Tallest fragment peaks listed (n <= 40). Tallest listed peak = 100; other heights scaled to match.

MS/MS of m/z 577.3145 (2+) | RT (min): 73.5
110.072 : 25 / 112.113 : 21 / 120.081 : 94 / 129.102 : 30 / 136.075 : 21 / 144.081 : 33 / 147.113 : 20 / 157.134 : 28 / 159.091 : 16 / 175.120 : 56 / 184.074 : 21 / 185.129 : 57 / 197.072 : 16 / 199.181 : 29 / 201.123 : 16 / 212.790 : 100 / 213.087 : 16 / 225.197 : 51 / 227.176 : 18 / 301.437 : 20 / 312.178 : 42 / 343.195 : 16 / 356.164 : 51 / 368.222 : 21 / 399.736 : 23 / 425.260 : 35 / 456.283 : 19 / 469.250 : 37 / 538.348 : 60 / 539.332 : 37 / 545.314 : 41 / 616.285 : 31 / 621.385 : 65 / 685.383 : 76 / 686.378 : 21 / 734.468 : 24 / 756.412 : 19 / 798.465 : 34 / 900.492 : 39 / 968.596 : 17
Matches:
#1 C[+39.9949]VLIM[+15.9949]LLHR | moderate
Interpreted peaks: {"685.383": "y5", "621.385": "y5-CH4SO", "538.348": "y4", "175.120": "y1", "356.164": "b3", "312.178": "y2", "545.314": "p-CH4SO(2+)", "469.250": "b4", "425.260": "y3", "798.465": "y6", "616.285": "b5", "110.072": "imm(H)", "734.468": "y6-CH4SO", "399.736": "y6(2+)", "456.283": "y7(2+)", "343.195": "y5(2+)"}

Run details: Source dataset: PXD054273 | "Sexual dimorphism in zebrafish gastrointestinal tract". Biological source: Danio rerio. Sample details: material: gastrointestinal tract. Enzyme used for proteolysis: trypsin. Spectra were recorded on Q Exactive HF using HCD fragmentation.